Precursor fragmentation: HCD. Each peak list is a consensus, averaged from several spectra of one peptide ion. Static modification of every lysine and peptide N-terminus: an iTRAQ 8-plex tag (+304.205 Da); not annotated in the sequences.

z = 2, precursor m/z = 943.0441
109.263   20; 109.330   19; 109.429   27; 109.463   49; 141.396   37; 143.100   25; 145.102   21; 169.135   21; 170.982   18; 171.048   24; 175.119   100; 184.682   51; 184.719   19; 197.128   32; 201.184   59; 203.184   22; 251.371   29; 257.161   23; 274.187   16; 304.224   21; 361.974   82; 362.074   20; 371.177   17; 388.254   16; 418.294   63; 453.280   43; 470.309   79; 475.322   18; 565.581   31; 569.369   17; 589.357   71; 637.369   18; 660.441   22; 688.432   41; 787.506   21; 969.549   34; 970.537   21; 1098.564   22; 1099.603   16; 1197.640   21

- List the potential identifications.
  1. LGNVVEGNTQVPVVR 0.99

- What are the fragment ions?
  internal VP-28 at 169.135; y1 at 175.119; internal VP at 197.128; y2-17 at 257.161; y2 at 274.187; b1 at 418.294; y4-17 at 453.280; y4 at 470.309; b2 at 475.322; y5 at 569.369; b3 at 589.357; a4 at 660.441; b4 at 688.432; b5 at 787.506; y9 at 969.549; y9+i at 970.537; y10 at 1098.564; y11 at 1197.640

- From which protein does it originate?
  Protein TOC75-3, chloroplastic (TOC75-3, Q9STE8), residues 377 to 391.

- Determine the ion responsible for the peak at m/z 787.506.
  m/z 787.506 corresponds to b5, i.e. the first 5 residues (LGNVV), charge 1+.